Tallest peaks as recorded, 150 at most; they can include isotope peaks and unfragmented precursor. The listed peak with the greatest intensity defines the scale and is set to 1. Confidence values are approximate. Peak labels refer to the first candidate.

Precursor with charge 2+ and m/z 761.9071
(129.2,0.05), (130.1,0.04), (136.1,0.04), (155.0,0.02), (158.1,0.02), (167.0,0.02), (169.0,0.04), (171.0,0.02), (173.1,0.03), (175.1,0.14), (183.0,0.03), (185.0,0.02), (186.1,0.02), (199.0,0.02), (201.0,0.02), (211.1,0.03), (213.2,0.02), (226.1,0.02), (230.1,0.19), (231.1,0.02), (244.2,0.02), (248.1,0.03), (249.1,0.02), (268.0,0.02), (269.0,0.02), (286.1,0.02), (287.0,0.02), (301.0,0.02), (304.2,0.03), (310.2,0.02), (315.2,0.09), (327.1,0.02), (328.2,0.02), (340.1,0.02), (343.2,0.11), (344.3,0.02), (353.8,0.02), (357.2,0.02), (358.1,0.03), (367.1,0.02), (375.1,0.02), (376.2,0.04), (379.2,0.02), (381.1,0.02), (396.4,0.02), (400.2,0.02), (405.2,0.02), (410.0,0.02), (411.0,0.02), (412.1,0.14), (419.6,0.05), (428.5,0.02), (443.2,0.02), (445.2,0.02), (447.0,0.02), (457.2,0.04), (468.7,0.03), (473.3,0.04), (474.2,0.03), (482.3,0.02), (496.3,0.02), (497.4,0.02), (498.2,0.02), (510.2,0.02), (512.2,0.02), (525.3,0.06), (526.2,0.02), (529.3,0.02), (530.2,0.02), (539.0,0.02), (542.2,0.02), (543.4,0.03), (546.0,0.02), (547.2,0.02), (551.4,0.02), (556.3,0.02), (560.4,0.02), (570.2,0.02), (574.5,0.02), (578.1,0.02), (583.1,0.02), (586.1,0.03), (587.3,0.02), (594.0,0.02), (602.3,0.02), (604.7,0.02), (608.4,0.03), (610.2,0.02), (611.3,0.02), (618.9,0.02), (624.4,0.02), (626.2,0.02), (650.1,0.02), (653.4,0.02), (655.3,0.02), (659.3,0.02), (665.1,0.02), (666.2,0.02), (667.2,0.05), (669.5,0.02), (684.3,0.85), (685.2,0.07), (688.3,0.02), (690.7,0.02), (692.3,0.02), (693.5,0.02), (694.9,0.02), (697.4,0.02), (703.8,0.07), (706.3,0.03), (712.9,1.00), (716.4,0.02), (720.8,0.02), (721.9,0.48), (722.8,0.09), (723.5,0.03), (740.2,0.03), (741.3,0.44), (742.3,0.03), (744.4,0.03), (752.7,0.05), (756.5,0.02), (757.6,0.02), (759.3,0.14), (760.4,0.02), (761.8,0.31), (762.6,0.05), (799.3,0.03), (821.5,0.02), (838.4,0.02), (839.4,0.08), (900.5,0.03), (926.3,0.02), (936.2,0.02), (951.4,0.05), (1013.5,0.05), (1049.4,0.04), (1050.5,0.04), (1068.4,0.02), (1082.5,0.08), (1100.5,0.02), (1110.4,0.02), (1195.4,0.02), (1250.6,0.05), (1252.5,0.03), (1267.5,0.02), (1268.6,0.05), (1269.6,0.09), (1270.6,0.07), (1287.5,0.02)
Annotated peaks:
175.1: y1 +R
304.2: y2 +E
375.1: y3 +A
474.2: y4 +V
684.3: y6 +PL
799.3: y7 +D
900.5: y8 +T
1013.5: y9 +L
343.2: b1 +(+229.16)-L
510.2: b2 +S(+79.97)
839.4: b5 +LTD
1049.4: b7 +PL
158.1: y1-NH3
358.1: y3-NH3
457.2: y4-NH3
1082.5: y10-H3PO4
412.1: b2-H3PO4
525.3: b3-H3PO4
706.3: b4-H2O
741.3: b5-H3PO4
838.4: b6-H3PO4
1050.5: b8-H3PO4
1250.6: b10-H3PO4
315.2: a1
712.9: precursor-H3PO4^2
526.2: b3-H3PO4 isotope
685.2: y6 isotope
742.3: b5-H3PO4 isotope
Candidates, best first:
- (+229.16)-LS(+79.97)LTDPLVAER	0.98
Precursor mass error: -0.7 ppm
Intensity explained: 47%
Backbone bonds with an ion: 9 of 10
Taxon: Homo sapiens
Precursor neutral mass: 1521.800 Da
Stretches of unproven order: P6-L7

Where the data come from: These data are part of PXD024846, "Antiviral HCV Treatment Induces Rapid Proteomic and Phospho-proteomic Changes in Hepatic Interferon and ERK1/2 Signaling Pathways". The sample was prepared from Homo sapiens. Sample conditions: material: liver biopsy; clinical group: chronic hepatitis C virus infection; treatment: before and after direct-acting antiviral therapy mixed in TMT plex. Source instrument: Orbitrap Fusion. Fragment masses are of low resolution, good to about 0.5 m/z.